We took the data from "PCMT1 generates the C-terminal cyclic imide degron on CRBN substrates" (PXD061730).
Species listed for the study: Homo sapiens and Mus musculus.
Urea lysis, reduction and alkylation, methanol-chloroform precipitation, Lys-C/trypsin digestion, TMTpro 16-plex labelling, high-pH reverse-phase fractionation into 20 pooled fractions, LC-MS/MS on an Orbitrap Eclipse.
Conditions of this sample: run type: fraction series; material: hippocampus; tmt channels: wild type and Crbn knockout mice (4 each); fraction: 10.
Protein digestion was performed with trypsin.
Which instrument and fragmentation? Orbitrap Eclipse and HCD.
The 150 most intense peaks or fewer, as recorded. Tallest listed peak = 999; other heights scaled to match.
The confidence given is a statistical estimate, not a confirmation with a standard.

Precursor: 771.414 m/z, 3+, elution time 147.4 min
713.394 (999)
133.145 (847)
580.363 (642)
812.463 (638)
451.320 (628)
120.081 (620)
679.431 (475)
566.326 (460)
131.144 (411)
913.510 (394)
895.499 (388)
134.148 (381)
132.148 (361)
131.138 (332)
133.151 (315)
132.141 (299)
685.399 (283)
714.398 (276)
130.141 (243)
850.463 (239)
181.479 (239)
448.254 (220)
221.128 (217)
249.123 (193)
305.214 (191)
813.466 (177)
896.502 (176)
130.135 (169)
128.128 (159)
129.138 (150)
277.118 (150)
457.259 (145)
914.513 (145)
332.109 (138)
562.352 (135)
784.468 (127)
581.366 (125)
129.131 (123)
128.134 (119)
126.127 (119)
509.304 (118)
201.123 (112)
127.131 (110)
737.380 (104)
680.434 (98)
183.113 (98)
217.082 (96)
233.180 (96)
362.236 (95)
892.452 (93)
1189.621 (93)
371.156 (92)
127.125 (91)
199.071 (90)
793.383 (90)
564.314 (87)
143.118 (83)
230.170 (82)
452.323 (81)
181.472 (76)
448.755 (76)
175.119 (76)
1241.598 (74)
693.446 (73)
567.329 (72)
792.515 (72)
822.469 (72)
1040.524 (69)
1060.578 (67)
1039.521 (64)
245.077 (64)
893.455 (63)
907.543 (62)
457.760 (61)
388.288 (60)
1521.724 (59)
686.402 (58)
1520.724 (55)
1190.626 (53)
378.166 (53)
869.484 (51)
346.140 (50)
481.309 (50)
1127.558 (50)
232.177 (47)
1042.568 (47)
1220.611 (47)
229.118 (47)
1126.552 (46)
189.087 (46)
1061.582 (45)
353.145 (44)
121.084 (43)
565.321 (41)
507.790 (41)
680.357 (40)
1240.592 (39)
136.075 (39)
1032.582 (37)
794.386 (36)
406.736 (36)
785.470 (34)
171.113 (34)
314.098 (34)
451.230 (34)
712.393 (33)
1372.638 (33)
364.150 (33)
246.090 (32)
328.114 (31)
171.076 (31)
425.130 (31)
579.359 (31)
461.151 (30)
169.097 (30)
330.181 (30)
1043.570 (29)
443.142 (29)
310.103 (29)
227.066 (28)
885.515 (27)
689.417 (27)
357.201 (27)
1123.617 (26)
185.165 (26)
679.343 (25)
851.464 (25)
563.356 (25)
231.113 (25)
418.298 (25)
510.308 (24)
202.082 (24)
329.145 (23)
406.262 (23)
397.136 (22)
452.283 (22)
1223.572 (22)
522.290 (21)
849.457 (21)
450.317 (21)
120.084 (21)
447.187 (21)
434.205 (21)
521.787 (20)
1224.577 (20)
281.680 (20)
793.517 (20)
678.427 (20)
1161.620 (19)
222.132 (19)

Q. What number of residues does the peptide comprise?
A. 15 residues.

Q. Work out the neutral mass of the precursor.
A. It is 2311.220 Da, since (m/z − 1.00728) × 3 gives that value.

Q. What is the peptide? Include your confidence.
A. [TMTpro]-GFGFVTFESEDIVEK[TMTpro]
ID confidence: 99%

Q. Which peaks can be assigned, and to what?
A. Imm-F at 120.081, Imm-F iso1 at 121.084, reporter at 126.127, reporter at 127.125, reporter at 127.131, reporter at 128.128, reporter at 128.134, reporter at 129.131, reporter at 129.138, reporter at 130.135, reporter at 130.141, reporter at 131.138, reporter at 131.144, reporter at 132.141, reporter at 132.148, reporter at 133.145, reporter at 133.151, reporter at 134.148, int. VT-H2O at 183.113, int. ES-CO at 189.087, int. ES-H2O at 199.071, int. VT at 201.123, int. ES at 217.082, int. TF-CO at 221.128, int. TF-CO iso1 at 222.132, int. ED-H2O at 227.066, int. DI at 229.118, int. TF-H2O at 231.113, int. ED at 245.077, int. TF at 249.123, int. FE at 277.118, y2-H2O++ at 281.680, intact tag at 305.214, int. SED-H2O at 314.098, int. SED at 332.109, int. FES-H2O at 346.140, b1 at 362.236, int. FES at 364.150, int. TFE at 378.166, y1 at 451.320, y1 iso1 at 452.323, int. ESED at 461.151, a2 at 481.309, b2 at 509.304, b2 iso1 at 510.308, y2-H2O at 562.352, y2-H2O iso1 at 563.356, b3 at 566.326, b3 iso1 at 567.329, y2 at 580.363, y2 iso1 at 581.366, y3 at 679.431, y3 iso1 at 680.434, a4 at 685.399, a4 iso1 at 686.402, b4 at 713.394, b4 iso1 at 714.398, a5 at 784.468, a5 iso1 at 785.470, y4 at 792.515, y4 iso1 at 793.517, b5 at 812.463, b5 iso1 at 813.466, a6 at 885.515, b6-H2O at 895.499, b6-H2O iso1 at 896.502, y5 at 907.543, b6 at 913.510, b6 iso1 at 914.513, a7 at 1032.582, b7-H2O at 1042.568, b7-H2O iso1 at 1043.570, b7 at 1060.578, b7 iso1 at 1061.582, y7 at 1123.617, a8 at 1161.620, b8 at 1189.621, b8 iso1 at 1190.626, b11 at 1520.724, b11 iso1 at 1521.724

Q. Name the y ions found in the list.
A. y1, y2, y3, y4, y5 and y7.

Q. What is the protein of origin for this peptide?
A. RNA-binding protein Musashi homolog 1 (MSI1, O43347, Homo sapiens), residues 151 to 165; number of other genes with the same peptide: 1.

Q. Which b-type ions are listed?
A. b1, b2, b3, b4, b5, b6, b7, b8 and b11.